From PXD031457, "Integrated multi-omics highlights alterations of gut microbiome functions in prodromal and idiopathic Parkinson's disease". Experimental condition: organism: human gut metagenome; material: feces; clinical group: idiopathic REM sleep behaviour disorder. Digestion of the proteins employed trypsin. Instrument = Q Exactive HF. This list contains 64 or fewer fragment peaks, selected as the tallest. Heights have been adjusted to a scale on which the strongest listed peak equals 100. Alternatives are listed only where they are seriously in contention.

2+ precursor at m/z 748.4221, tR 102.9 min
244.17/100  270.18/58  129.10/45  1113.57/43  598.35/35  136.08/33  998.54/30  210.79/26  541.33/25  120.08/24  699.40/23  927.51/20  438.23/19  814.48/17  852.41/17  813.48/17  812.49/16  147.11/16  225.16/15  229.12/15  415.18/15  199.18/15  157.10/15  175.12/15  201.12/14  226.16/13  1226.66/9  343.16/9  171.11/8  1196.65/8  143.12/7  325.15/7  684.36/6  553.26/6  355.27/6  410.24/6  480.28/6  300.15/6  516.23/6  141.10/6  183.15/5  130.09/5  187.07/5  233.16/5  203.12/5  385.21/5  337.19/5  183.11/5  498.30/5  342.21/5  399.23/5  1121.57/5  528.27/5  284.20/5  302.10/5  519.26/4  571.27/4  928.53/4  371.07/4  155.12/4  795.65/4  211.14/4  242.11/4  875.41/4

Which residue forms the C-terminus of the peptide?
Lysine, K.

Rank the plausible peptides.
#1 VGILDADITGPSIPK (secure)

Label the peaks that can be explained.
a2	129.10
y1-NH3	130.09
int(GI-CO)	143.12
y1	147.11
b2	157.10
int(GI)	171.11
int(SI-H2O)	183.11
int(IP-CO)	183.15
int(DA)	187.07
int(SI)	201.12
int(IP)	211.14
y2-H2O	226.16
int(LD)	229.12
int(GPS)	242.11
y2	244.17
b3	270.18
int(GIL)	284.20
int(LDA)	300.15
int(DAD)	302.10
int(TGPS)	343.16
int(GILD)	399.23
int(LDAD)	415.18
b5-H2O	480.28
b5	498.30
y5	541.33
y6	598.35
b7	684.36
y7	699.40
y8	812.49
y9	927.51
y10	998.54
y11	1113.57
b12-H2O	1121.57
y12	1226.66

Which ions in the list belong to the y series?
y1, y2, y5, y6, y7, y8, y9, y10, y11 and y12.